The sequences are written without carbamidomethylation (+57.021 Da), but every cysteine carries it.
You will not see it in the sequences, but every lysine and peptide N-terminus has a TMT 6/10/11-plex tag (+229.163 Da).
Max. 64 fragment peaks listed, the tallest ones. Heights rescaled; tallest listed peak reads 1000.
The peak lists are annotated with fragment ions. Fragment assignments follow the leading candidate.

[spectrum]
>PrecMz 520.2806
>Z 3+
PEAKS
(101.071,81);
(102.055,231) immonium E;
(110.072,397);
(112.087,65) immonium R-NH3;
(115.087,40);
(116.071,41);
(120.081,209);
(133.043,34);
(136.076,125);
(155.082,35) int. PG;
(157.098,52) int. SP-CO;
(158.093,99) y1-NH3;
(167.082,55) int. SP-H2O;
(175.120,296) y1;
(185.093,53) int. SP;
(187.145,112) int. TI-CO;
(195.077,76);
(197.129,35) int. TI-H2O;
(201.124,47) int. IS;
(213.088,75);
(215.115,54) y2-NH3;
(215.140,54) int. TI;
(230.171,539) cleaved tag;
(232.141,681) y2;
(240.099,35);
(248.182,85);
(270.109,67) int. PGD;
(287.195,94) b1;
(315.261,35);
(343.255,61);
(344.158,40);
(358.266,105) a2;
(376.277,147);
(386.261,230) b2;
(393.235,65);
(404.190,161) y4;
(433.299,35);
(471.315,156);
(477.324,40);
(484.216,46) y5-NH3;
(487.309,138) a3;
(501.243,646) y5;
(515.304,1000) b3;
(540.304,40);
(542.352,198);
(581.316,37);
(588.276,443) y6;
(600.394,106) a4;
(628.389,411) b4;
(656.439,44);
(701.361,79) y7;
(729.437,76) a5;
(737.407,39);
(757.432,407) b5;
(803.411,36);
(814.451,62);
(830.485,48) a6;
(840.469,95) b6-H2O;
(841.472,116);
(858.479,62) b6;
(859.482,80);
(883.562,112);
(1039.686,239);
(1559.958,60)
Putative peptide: GVEIETISPGDGR (firm)
Modifications: only the fixed ones; Calculated mass: 1557.8201 Da; Precursor error: -0.1 ppm; Intensity explained: 70%; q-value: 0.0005; Taxon: Homo sapiens; Measured neutral mass: 1557.820 Da; Order not shown by the fragments: G10-D11

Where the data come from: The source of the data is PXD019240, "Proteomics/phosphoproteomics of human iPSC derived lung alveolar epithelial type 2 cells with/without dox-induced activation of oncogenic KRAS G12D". Organism of origin: Homo sapiens. Conditions of this sample: strain: iPSC line with NKX2-1 GFP and SFTPC tdTomato reporters; material: iPSC-derived alveolar epithelial type 2 cells; genotype: doxycycline-inducible KRAS G12D in AAVS1; extract: whole proteome; tmt mix: doxycycline vs vehicle. Proteolytic enzyme: trypsin. Instrument for these spectra: Q Exactive HF-X. Charge deconvolution was applied to those fragments whose charge was readable.